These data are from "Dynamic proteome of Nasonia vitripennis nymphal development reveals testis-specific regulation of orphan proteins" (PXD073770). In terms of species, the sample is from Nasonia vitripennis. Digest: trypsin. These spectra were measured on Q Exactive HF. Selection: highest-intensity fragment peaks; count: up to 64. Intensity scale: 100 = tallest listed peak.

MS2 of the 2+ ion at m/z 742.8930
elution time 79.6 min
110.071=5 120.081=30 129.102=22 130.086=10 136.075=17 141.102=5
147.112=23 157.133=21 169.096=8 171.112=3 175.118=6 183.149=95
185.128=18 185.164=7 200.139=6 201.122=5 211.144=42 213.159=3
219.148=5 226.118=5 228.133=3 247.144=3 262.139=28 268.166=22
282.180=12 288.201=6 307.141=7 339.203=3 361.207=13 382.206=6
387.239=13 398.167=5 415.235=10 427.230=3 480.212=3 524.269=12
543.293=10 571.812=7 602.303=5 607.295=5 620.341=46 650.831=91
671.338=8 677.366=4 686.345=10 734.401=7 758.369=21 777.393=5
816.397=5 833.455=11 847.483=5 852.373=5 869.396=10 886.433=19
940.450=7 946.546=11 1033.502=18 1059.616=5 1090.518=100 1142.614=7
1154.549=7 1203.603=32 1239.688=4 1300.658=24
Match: IAPLGFQSFYVDK (very high)
Formula: C72H105N15O19 | Error: +0.2 ppm | Explained intensity: 76% | Cleavages seen: 12 of 12 | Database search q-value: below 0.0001 | Measured neutral mass: 1483.771 Da
Assignments: y1 +K = 147.11; y2 +D = 262.14; y3 +V = 361.21; y4 +Y = 524.27; y5 +F = 671.34; y6 +S = 758.37; y7 +Q = 886.43; y8 +F = 1033.50; y9 +G = 1090.52; y10 +L = 1203.60; y10^2+ = 602.30; y11 +P = 1300.66; y11^2+ = 650.83; y12^2+ +A = 686.35; b2 +IA = 185.13; b3 +P = 282.18; y1-H2O = 129.10; y1-NH3 = 130.09; y7-NH3 = 869.40; a2 = 157.13; int AP-CO = 141.10; int AP = 169.10; int PL-CO = 183.15; int PL = 211.14; int PLG = 268.17; int APLG = 339.20; int SFY = 398.17; int PLGF = 415.24; int PLGFQ = 543.29; F immonium = 120.08; Y immonium = 136.08
Probably co-isolated: LGANAILGVSLAVC[+57.0215]K (2+), giving b2 = 171.11; y2 = 307.14; b5 = 427.23; y6 = 677.37; y8 = 833.46; y10 = 1059.62